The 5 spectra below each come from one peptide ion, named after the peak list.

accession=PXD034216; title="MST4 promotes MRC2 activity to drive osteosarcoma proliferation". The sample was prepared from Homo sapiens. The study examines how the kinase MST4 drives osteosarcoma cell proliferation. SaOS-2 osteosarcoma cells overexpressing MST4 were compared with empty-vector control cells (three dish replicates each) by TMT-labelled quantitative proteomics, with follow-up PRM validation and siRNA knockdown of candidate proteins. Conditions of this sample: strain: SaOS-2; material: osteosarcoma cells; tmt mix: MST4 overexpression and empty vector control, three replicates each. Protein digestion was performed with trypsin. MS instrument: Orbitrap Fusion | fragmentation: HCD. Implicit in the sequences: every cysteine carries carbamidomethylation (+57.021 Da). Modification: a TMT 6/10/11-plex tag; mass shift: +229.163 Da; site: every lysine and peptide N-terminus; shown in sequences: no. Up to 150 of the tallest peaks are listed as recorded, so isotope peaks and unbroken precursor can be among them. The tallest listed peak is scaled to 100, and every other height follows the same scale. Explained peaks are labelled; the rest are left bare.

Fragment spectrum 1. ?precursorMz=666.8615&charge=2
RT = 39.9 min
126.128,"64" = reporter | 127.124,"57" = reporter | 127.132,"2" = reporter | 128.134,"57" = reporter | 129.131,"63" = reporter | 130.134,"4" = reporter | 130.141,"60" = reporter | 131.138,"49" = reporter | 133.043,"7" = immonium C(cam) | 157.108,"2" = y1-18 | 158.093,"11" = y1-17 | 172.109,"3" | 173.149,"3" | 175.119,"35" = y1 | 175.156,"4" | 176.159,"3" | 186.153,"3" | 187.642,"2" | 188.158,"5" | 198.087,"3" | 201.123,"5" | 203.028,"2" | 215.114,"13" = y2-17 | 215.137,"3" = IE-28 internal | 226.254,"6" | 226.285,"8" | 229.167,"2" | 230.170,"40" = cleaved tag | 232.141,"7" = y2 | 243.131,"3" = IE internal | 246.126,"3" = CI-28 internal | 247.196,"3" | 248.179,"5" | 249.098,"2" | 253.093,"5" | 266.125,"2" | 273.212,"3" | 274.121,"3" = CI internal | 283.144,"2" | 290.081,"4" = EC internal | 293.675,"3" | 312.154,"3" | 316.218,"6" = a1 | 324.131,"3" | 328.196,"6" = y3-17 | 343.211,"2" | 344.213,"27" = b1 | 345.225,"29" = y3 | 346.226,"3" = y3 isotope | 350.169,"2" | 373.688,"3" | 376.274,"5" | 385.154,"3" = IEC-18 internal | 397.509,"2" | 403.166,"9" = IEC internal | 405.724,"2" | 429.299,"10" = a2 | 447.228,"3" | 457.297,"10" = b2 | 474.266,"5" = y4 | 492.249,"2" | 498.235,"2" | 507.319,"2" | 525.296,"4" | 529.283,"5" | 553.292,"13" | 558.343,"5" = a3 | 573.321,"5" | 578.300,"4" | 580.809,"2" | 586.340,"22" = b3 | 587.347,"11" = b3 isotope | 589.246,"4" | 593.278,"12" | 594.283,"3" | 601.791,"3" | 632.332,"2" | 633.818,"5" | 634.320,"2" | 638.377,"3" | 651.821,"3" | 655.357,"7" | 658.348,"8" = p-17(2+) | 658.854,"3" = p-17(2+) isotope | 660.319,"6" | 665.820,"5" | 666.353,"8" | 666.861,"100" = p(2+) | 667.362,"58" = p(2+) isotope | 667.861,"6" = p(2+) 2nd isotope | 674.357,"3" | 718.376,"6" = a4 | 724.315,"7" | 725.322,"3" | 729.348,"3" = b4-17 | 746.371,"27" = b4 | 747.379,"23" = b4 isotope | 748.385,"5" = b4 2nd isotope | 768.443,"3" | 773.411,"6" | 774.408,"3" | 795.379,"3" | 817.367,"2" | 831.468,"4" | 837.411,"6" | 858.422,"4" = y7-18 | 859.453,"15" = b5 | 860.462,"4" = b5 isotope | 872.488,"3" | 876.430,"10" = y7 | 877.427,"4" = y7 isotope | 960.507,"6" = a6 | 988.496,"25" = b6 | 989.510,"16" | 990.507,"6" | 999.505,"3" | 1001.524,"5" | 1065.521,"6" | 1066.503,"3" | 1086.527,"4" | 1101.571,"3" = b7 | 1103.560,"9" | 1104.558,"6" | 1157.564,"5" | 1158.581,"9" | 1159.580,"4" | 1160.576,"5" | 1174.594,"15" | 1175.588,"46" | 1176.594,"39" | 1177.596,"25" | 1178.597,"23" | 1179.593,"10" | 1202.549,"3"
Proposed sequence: NIECIELGR
Match probability: 99%
Modified residues: only the fixed ones
Molecular formula: C53[13C]4H98N15[15N]O18S
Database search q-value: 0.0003
Residues whose order the peaks leave open: none

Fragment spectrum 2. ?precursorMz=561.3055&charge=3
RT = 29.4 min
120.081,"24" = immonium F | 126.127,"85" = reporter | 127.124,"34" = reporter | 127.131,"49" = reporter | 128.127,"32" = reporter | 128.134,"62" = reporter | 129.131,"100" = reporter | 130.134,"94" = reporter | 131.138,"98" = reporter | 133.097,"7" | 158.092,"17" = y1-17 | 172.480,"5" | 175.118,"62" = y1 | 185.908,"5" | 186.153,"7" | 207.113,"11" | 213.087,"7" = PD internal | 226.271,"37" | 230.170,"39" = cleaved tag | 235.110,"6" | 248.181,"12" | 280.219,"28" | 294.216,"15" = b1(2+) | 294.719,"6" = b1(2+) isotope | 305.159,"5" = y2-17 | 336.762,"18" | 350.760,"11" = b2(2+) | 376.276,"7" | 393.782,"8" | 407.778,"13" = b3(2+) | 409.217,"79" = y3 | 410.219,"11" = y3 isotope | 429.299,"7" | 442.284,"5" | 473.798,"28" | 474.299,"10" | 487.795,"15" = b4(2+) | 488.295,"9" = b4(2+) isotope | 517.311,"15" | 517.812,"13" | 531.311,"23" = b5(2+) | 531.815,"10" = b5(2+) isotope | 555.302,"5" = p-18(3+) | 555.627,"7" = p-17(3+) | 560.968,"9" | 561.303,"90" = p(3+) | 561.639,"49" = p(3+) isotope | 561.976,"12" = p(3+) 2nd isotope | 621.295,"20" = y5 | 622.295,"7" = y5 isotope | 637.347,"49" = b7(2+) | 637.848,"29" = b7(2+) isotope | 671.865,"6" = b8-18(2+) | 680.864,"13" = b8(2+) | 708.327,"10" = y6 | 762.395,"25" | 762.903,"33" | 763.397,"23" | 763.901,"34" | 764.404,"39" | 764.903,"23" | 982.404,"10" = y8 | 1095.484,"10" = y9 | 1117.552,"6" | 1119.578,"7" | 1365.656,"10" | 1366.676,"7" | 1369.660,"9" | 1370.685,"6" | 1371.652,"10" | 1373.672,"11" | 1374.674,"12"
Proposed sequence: KLNCSPDSFR
Match probability: 99%
Modified residues: only the fixed ones
Molecular formula: C67[13C]8H122N18[15N]2O21S
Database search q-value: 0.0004
Residues whose order the peaks leave open: P6-D7

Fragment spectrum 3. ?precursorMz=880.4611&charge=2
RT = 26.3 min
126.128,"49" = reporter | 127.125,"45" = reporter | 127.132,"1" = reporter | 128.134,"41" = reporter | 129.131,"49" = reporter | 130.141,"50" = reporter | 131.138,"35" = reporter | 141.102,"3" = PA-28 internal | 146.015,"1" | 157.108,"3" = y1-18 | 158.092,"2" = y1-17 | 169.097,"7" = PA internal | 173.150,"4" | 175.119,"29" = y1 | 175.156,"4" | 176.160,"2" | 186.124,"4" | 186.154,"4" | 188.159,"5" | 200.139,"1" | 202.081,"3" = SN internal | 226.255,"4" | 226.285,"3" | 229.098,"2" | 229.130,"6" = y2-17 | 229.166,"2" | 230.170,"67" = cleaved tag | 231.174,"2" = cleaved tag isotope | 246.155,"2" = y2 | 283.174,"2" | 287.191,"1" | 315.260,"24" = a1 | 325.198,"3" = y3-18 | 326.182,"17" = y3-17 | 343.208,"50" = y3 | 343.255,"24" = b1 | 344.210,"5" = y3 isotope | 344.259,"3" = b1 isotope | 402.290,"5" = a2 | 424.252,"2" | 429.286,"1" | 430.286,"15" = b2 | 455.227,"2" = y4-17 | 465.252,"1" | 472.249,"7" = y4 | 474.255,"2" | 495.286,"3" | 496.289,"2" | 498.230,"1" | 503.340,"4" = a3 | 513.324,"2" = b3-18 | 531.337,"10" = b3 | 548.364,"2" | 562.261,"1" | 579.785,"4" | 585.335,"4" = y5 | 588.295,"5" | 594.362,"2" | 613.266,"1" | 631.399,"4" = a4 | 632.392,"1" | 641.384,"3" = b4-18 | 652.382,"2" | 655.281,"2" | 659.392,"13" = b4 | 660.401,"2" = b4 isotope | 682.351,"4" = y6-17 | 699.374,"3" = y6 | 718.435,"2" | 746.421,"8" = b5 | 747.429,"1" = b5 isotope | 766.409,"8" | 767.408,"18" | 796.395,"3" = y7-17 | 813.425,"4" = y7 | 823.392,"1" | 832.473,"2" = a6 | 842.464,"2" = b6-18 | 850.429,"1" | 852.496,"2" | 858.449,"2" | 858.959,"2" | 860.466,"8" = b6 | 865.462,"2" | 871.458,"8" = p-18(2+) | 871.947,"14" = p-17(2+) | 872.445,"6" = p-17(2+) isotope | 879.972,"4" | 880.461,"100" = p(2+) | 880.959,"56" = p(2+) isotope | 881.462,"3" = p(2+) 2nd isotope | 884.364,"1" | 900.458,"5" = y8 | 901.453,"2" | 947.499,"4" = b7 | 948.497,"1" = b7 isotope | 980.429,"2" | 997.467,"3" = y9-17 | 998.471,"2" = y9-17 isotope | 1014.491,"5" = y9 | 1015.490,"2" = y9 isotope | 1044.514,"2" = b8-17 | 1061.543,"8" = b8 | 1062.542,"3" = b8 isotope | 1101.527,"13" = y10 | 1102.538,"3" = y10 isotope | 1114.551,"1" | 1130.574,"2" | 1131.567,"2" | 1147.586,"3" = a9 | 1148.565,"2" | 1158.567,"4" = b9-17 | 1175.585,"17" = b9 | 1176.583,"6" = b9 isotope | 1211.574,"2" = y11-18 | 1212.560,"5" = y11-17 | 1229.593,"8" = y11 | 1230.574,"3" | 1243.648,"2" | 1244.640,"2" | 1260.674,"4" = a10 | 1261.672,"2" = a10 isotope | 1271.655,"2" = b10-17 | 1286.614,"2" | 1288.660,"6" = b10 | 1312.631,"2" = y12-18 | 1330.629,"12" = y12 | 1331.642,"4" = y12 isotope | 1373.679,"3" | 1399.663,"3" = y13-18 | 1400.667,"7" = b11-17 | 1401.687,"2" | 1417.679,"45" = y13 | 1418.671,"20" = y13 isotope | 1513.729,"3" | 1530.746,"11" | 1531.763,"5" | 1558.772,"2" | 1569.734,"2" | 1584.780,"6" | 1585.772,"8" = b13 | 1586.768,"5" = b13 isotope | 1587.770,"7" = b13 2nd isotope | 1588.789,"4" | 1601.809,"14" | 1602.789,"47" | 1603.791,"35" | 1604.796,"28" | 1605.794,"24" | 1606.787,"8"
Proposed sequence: LSTQSNSNNIEPAR
Match probability: 99%
Modified residues: only the fixed ones
Molecular formula: C69[13C]4H123N22[15N]O27
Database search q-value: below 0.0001
Residues whose order the peaks leave open: none

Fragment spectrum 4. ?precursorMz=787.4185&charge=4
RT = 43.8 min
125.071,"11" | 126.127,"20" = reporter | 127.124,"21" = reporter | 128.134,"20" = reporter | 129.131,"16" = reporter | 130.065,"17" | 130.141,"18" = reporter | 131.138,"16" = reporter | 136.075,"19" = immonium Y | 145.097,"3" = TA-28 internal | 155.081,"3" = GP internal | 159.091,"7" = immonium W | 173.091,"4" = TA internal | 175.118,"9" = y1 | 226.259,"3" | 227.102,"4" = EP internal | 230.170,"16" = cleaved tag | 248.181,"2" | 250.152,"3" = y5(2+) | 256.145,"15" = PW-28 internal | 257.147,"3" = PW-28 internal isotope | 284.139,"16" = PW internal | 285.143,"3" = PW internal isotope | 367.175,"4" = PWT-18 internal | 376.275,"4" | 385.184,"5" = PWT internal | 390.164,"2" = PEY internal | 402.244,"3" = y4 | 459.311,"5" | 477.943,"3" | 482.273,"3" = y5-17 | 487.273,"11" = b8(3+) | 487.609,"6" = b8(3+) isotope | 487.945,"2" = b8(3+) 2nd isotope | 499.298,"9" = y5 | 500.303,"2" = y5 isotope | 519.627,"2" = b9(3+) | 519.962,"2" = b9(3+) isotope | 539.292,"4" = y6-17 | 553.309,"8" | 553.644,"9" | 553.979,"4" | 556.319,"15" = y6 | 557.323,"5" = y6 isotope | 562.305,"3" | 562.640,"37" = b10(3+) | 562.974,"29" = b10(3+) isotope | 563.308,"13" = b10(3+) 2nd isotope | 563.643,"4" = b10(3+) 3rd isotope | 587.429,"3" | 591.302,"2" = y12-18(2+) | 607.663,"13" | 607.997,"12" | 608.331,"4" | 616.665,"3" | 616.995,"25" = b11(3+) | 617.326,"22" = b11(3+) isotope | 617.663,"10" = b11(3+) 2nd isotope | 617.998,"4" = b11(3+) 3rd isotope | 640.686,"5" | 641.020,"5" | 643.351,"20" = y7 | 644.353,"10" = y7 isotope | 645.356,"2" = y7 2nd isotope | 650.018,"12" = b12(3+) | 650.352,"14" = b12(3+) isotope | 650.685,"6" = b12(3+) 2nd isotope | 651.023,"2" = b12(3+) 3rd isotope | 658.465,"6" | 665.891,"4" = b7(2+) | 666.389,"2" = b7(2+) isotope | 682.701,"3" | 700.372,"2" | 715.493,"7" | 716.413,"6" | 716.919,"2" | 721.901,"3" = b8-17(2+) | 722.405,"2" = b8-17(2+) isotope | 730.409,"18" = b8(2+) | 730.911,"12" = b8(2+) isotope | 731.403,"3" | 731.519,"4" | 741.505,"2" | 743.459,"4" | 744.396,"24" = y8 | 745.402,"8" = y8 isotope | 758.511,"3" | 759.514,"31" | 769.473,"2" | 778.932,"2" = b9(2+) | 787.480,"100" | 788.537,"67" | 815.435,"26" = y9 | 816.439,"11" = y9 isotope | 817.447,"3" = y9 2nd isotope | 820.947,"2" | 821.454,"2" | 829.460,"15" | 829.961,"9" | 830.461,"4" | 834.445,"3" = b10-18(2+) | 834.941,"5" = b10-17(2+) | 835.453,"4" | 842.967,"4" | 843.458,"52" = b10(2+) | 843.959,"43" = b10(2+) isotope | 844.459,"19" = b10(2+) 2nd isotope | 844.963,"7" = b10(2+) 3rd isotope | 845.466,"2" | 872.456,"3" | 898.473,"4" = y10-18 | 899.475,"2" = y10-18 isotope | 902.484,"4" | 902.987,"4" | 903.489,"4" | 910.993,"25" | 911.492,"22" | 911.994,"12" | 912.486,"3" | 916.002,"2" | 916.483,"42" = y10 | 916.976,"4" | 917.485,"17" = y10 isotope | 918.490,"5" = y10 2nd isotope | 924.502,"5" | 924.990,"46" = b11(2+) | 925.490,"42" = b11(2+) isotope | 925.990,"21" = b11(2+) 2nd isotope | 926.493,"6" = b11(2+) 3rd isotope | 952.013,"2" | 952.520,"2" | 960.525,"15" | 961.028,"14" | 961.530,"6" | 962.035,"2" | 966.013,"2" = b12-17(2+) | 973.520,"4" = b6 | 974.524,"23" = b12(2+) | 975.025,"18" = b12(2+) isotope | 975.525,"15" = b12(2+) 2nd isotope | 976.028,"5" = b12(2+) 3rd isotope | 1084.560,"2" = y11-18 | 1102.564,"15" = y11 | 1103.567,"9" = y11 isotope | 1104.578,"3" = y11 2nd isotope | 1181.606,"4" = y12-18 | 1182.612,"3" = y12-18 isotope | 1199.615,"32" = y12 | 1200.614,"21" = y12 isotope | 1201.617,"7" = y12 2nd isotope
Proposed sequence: REESLEKEPEYVPWTATSGPGGIR
Match probability: 99%
Modified residues: only the fixed ones
Molecular formula: C134[13C]8H222N34[15N]2O44
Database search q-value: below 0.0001
Residues whose order the peaks leave open: R1-E6, G21-I23

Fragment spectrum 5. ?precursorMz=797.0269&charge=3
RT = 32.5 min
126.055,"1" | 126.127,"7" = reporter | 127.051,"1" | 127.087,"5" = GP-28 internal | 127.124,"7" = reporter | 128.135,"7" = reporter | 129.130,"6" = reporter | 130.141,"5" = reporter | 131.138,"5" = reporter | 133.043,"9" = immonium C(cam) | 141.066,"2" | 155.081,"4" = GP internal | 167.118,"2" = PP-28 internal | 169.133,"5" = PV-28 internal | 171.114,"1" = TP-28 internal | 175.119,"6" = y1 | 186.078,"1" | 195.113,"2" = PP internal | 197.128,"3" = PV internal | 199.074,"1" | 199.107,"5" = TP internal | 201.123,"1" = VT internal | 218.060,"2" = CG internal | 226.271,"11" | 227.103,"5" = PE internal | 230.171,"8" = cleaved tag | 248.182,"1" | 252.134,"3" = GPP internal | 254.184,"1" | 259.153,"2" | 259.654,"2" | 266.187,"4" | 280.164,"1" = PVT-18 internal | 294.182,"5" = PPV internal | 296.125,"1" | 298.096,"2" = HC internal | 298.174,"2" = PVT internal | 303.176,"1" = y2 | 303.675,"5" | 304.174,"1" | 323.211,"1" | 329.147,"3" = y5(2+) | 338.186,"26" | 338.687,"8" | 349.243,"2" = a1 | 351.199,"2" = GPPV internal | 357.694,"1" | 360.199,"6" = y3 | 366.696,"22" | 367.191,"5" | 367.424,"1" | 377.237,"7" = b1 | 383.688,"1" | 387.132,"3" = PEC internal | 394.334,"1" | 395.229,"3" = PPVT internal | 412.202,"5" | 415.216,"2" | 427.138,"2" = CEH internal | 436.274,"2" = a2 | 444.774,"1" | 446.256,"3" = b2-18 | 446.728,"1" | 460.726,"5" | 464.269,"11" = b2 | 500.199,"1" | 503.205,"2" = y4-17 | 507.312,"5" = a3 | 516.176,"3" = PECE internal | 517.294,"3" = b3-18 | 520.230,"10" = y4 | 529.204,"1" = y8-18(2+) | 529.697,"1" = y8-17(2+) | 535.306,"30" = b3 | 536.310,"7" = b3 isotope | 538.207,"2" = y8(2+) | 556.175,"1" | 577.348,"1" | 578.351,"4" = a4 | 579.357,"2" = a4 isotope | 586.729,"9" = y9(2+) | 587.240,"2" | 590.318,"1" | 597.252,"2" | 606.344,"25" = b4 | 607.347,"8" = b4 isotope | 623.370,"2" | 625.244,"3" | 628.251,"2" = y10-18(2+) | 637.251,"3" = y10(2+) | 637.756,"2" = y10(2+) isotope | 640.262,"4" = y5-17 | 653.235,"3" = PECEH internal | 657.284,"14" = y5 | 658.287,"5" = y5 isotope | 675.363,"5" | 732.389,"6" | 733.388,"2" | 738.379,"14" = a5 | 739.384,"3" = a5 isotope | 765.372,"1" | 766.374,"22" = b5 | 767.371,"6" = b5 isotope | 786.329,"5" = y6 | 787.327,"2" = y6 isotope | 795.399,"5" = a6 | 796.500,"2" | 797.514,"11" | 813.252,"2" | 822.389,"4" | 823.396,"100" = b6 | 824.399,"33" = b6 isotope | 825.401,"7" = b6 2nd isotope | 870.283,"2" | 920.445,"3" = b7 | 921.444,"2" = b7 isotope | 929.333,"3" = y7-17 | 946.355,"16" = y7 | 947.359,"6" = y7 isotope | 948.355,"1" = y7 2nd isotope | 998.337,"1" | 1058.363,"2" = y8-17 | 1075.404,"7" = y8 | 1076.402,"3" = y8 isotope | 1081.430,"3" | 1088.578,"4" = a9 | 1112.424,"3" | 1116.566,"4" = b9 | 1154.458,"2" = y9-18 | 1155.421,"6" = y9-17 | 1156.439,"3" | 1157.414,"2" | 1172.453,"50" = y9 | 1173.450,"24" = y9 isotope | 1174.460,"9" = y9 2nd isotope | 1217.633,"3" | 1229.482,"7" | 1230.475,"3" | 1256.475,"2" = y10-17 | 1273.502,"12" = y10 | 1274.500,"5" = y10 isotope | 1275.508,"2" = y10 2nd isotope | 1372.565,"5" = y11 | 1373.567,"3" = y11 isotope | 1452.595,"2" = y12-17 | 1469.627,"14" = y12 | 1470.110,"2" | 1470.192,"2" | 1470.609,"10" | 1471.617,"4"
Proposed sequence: FSAACGPPVTPECEHCGQR
Match probability: 99%
Modified residues: only the fixed ones
Molecular formula: C96[13C]4H154N29[15N]O32S3
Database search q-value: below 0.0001
Residues whose order the peaks leave open: none